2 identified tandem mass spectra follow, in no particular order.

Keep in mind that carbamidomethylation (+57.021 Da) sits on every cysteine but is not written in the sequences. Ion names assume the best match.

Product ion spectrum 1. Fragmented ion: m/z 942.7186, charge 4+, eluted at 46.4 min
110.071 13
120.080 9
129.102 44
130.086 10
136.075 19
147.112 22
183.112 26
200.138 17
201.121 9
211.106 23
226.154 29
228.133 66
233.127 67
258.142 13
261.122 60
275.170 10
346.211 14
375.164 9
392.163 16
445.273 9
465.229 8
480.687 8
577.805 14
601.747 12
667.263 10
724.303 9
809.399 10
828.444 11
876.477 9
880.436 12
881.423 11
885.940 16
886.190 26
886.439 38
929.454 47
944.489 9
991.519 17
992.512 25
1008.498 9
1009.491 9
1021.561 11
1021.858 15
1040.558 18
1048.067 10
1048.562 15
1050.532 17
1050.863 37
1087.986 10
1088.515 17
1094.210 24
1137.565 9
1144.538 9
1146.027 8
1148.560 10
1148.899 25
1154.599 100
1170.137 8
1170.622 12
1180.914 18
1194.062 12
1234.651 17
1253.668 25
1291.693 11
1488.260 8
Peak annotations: 110.071 is immonium H | 129.102 is y(1)-18 | 130.086 is y(1)-17 | 136.075 is immonium Y | 147.112 is y(1) | 200.138 is a(2) | 211.106 is b(2)-17 | 226.154 is internal-PK | 228.133 is b(2) | 233.127 is internal-PY-28 | 258.142 is y(2)-17 | 261.122 is internal-PY | 275.170 is y(2) | 346.211 is y(3) | 375.164 is internal-NPY | 392.163 is internal-PYM | 445.273 is y(4) | 465.229 is y(8)(2+) | 577.805 is y(10)(2+) | 876.477 is y(15)(2+) | 885.940 is y(30)(4+) | 886.190 is y(30)(4+) isotope | 886.439 is y(30)(4+) 2nd isotope | 929.454 is y(8) | 991.519 is y(17)(2+) | 992.512 is y(25)(3+) | 1048.067 is y(18)(2+) | 1048.562 is y(18)(2+) isotope | 1050.532 is y(27)(3+) | 1050.863 is y(27)(3+) isotope | 1094.210 is y(28)(3+) | 1137.565 is y(10)-17 | 1148.560 is y(29)(3+) | 1148.899 is y(29)(3+) isotope | 1154.599 is y(10) | 1170.137 is y(20)(2+) | 1180.914 is y(30)(3+) | 1234.651 is y(21)(2+) | 1253.668 is y(11) | 1488.260 is y(25)(2+)
Candidate sequences:
- INPYMSSPCHIEMILTEKEQIVPKPEEEVAQK (firm)
Chemical formula: C165H267N41O53S3 | Cleavages seen: 17 of 31 | Order not fixed by the main ion series: I1-N2, P8-I11, M13-I14, T16-E17, K18-I21, P23-K24, P25-E28

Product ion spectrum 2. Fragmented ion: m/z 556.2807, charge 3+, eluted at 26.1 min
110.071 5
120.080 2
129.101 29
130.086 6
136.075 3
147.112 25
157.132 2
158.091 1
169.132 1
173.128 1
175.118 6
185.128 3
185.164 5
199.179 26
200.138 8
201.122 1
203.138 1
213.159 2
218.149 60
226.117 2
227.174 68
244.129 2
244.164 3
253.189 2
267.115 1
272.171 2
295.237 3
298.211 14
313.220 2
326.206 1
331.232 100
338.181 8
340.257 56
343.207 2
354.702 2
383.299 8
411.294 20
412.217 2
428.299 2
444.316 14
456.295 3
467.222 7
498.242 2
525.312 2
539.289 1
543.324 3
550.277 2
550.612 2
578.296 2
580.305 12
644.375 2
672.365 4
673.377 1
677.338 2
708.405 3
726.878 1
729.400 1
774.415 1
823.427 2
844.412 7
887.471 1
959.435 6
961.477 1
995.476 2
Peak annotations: 120.080 is b(2)-17(2+) | 136.075 is immonium Y | 158.091 is y(1)-17 | 175.118 is y(1) | 338.181 is y(2) | 343.207 is b(3) | 354.702 is y(5)(2+) | 412.217 is y(6)(2+) | 428.299 is a(4) | 456.295 is b(4) | 467.222 is y(3) | 498.242 is y(8)(2+) | 525.312 is b(5)-18 | 543.324 is b(5) | 550.277 is precursor-18(3+) | 550.612 is precursor-17(3+) | 580.305 is y(4) | 672.365 is b(6) | 708.405 is y(5) | 823.427 is y(6) | 844.412 is b(8) | 959.435 is b(9) | 995.476 is y(8)
Candidate sequences:
- RVSISEGDDKIEYR (good)
Chemical formula: C70H115N21O26 | Cleavages seen: 10 of 13 | Order not fixed by the main ion series: R1-S3, G7-D8

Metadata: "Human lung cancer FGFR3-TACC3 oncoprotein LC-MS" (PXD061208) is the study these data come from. Sample organism: Homo sapiens. The study looks for interaction partners that may mediate oncogenesis driven by the FGFR3-TACC3 fusion in lung cancer. FLAG immunoprecipitates from A549 cells expressing FGFR3 or one of two FGFR3-TACC3 fusion variants (FTS, FTL) were analysed by label-free quantitative proteomics. Conditions of this sample: strain: A549; material: cell lysate immunoprecipitate; extract: anti-FLAG immunoprecipitation. For digestion, trypsin was used. The mass spectrometer used was Orbitrap Exploris 480, with HCD as the fragmentation method.